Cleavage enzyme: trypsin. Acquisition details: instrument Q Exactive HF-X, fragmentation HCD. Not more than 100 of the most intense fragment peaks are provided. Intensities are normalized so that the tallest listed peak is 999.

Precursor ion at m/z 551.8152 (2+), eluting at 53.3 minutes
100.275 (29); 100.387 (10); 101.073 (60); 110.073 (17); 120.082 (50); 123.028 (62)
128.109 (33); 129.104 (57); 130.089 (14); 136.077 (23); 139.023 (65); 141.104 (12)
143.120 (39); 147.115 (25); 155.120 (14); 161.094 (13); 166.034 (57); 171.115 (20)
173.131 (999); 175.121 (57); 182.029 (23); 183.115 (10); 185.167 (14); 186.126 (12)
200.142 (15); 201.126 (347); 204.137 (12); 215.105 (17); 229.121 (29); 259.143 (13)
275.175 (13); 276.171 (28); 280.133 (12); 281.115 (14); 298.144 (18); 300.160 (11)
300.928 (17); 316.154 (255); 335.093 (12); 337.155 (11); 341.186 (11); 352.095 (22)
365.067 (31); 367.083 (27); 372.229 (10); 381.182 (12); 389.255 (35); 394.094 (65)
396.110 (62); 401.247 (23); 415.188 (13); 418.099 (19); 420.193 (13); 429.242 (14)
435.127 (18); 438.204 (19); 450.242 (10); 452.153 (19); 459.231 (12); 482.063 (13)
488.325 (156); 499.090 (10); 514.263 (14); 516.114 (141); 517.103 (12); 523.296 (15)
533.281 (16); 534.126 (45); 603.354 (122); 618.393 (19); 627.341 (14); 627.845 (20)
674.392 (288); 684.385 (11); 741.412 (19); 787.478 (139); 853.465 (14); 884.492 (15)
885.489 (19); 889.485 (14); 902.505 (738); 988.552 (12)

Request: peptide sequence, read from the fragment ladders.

The uncharged mass of the precursor at m/z 551.8152 (2+) is 1101.616 Da.

Starting from water plus a proton (19.018), the y series reads from the C-terminus:
y1 175.121: +156.103 = R
y2 276.171: +101.050 = T
y3 389.255: +113.084 = L/I
y4 488.325: +99.070 = V
y5 603.354: +115.029 = D
y6 674.392: +71.038 = A
y7 787.478: +113.086 = L/I
y8 902.505: +115.027 = D
MH+ minus the last y ion: 200.12 = possibly L/I + S, or T + V (order not shown)

b ions: N-terminus first, starting mass one proton (1.007):
b2 201.126: +200.119 = possibly L/I + S, or T + V (order not shown)
b3 316.154: +115.028 = D
b4 429.242: +113.088 = L/I

Together the steps give [200.119]DLADVLTR, with each open stretch written as its mass. I and L are not distinguished.

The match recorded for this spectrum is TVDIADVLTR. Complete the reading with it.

The gap of 200.119 is TV, calculated 200.116.
The peptide's calculated mass is 1101.603 Da.

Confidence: 0.99
Peak assignments: 175.121 [y1], 276.171 [y2], 389.255 [y3], 488.325 [y4], 603.354 [y5], 674.392 [y6], 787.478 [y7], 902.505 [y8], 201.126 [b2], 316.154 [b3], 429.242 [b4], 259.143 [y2-NH3], 372.229 [y3-NH3], 884.492 [y8-H2O], 183.115 [b2-H2O], 298.144 [b3-H2O], 173.131 [a2], 401.247 [a4], 215.105 [int VD], 229.121 [int DI], 300.160 [int DIA], 415.188 [int DIAD]